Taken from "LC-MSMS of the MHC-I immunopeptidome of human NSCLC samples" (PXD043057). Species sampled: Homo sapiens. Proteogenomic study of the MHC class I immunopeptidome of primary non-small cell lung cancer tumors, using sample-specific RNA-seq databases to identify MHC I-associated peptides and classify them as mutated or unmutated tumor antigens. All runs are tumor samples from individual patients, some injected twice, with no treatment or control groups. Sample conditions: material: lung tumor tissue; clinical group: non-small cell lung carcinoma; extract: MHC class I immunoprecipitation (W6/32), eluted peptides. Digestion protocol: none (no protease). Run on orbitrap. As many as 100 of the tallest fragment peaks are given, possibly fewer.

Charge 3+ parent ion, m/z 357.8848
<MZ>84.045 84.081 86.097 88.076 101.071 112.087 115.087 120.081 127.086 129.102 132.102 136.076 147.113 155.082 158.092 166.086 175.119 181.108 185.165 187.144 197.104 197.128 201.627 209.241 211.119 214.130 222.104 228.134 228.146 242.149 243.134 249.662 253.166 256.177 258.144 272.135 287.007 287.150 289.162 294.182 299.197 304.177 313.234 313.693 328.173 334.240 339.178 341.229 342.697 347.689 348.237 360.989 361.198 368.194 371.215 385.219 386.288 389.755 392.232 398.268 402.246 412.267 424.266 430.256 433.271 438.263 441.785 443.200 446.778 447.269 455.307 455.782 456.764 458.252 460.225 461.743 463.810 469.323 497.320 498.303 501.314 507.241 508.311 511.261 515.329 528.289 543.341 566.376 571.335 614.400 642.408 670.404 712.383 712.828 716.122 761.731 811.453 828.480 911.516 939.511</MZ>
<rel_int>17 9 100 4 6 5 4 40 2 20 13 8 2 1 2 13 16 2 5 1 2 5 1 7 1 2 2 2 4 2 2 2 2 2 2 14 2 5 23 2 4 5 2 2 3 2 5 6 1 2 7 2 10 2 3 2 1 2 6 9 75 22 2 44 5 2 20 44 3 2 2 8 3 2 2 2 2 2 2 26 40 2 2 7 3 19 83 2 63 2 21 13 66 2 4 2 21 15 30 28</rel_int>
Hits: {"FRGPLVINR": 0.99}
Mods: none
Theoretical neutral mass: 1070.6349 Da
Error: -2.2 ppm
Explained intensity: 51%
Bonds covered: 7 of 8
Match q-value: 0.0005
From protein: TRPM8 channel-associated factor 1 (TCAF1, Q9Y4C2)
Protein positions: 588-596
Precursor neutral mass: 1070.633 Da
Ion assignments:
  86.097 immonium L/I
  112.087 immonium R-NH3
  120.081 immonium F
  158.092 y1-NH3
  175.119 y1
  201.627 y3++
  272.135 y2-NH3
  287.150 b2-NH3
  289.162 y2
  304.177 b2
  361.198 b3
  385.219 y3-NH3
  402.246 y3
  424.266 internal RGPL
  430.256 a4
  458.252 b4
  501.314 y4
  543.341 a5
  571.335 b5
  614.400 y5
  642.408 a6
  670.404 b6